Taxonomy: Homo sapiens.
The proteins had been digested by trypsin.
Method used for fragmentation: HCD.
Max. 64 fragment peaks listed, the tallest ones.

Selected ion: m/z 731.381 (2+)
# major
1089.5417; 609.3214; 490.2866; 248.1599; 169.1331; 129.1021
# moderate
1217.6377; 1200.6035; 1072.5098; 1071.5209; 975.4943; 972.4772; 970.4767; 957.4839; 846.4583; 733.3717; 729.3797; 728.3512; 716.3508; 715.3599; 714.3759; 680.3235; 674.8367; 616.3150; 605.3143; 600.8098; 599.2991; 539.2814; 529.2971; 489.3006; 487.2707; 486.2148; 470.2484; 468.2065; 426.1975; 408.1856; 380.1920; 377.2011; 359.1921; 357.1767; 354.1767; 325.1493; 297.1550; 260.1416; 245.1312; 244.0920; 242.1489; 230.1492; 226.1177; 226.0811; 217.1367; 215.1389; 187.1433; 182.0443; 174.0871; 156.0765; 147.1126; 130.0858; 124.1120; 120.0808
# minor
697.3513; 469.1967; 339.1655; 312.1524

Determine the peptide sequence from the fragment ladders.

Given a precursor m/z of 731.381 and a charge of 2+, the neutral mass equals 1460.747 Da.

For the y series, read from the C-terminus and start from water plus a proton (19.018):
y1 147.1126: +128.0948 = K
y2 248.1599: +101.0473 = T
y3 377.2011: +129.0412 = tentatively E
y4 490.2866: +113.0855 = L/I
y5 605.3143: +115.0277 = D
y6 733.3717: +128.0574 = Q
y7 846.4583: +113.0866 = L/I
y8 975.4943: +129.0360 = E
y9 1089.5417: +114.0474 = N
y10 1217.6377: +128.0960 = K
From the final y ion to the full peptide (MH+): 244.12 = a gap consistent with F + P, or L/I + M

The b ions, taken from the N-terminus, build up from a proton (1.007):
b2 245.1312: +244.1239 = a gap consistent with F + P, or L/I + M
b4 487.2707: +242.1395 = a gap consistent with E + L/I, or K + N
b5 616.3150: +129.0443 = E
b 972.4772: +356.1622 = an unread stretch

That gives (244.1239 Da)KNELQDL(129.0412 Da)TK; these steps do not settle the rest. Mass does not tell L from I, so L stands for either.

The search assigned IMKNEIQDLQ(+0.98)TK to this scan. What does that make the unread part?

IM weighs 244.125, for the gap of 244.1239.
Q(+0.98) weighs 129.043, for the gap of 129.0412.
Calculated mass 1460.754 Da; observed 1460.747 Da.

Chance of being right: 99%
Fragment assignments:
* 129.1021 = y1-H2O
* 130.0858 = y1-NH3
* 147.1126 = y1
* 217.1367 = a2
* 226.0811 = int. NE-H2O
* 230.1492 = y2-H2O
* 242.1489 = int. IQ
* 244.0920 = int. NE
* 245.1312 = b2
* 248.1599 = y2
* 260.1416 = int. MK
* 339.1655 = int. NEI-H2O
* 357.1767 = int. NEI
* 359.1921 = y3-H2O
* 377.2011 = y3
* 470.2484 = b4-NH3
* 487.2707 = b4
* 490.2866 = y4
* 599.2991 = b10-NH3^2+
* 600.8098 = y10-NH3^2+
* 605.3143 = y5
* 609.3214 = y10^2+
* 616.3150 = b5
* 674.8367 = y11^2+
* 715.3599 = y6-H2O
* 716.3508 = y6-NH3
* 733.3717 = y6
* 846.4583 = y7
* 957.4839 = y8-H2O
* 972.4772 = b8
* 975.4943 = y8
* 1071.5209 = y9-H2O
* 1072.5098 = y9-NH3
* 1089.5417 = y9
* 1200.6035 = y10-NH3
* 1217.6377 = y10